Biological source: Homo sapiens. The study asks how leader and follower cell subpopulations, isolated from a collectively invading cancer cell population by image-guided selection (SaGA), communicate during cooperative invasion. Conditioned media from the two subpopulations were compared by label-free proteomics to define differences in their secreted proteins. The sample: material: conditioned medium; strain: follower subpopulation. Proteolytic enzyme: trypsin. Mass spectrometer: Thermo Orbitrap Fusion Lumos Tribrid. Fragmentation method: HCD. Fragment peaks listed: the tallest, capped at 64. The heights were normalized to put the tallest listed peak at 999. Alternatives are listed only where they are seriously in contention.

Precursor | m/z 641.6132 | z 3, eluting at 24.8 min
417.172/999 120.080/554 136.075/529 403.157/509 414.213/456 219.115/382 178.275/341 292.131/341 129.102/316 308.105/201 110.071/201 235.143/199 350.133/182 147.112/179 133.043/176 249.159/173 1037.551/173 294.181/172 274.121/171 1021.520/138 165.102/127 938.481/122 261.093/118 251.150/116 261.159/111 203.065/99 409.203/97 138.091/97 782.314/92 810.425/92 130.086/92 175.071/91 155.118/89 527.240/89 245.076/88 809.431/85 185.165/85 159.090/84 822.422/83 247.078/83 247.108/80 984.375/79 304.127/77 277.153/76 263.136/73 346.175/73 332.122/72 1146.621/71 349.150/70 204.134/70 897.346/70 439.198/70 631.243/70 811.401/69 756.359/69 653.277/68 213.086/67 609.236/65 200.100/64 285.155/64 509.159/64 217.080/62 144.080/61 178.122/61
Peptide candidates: {"IYHLPDAESDEDEDFK": "99%"}
PTMs: none
Theoretical neutral mass: 1921.8218 Da
Precursor mass error: -2.1 ppm
Cleavages seen: 9 of 15
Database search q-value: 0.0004
Species: Homo sapiens
Identified fragments: 147.112: y1, 294.181: y2, 409.203: y3, 653.277: y5, 782.314: y6, 897.346: y7, 984.375: y8, 277.153: b2, 414.213: b3, 129.102: y1-H2O, 130.086: y1-NH3, 249.159: a2, 110.071: H immonium, 120.080: F immonium, 136.075: Y immonium